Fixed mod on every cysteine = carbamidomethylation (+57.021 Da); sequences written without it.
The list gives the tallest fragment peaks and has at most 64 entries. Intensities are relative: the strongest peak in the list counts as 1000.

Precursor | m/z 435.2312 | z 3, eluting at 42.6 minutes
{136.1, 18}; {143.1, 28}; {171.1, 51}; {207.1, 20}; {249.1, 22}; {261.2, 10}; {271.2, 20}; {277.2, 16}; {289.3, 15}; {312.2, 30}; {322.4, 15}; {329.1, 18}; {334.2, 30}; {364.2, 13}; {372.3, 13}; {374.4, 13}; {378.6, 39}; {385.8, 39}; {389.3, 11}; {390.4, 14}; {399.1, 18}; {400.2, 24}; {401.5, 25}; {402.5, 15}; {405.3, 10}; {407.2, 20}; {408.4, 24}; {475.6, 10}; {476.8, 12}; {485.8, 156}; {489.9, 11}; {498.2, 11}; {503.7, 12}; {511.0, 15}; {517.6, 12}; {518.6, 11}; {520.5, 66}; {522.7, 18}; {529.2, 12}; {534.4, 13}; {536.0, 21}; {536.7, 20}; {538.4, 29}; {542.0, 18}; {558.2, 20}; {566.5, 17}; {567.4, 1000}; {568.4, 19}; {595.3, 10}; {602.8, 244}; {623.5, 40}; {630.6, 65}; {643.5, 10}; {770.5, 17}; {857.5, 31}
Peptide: unassigned
Measured neutral mass: 1302.672 Da

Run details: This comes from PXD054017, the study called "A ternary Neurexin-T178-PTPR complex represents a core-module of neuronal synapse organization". The study's record names Mus musculus and Rattus norvegicus. Sample details: material: brain membrane fraction; treatment: affinity purification with anti-GBRG2; method: Orbitrap Elite, CID top10. Proteins were subjected to digestion with trypsin. Which fragmentation method? CID. Fragment masses are of low resolution, good to about 0.5 m/z.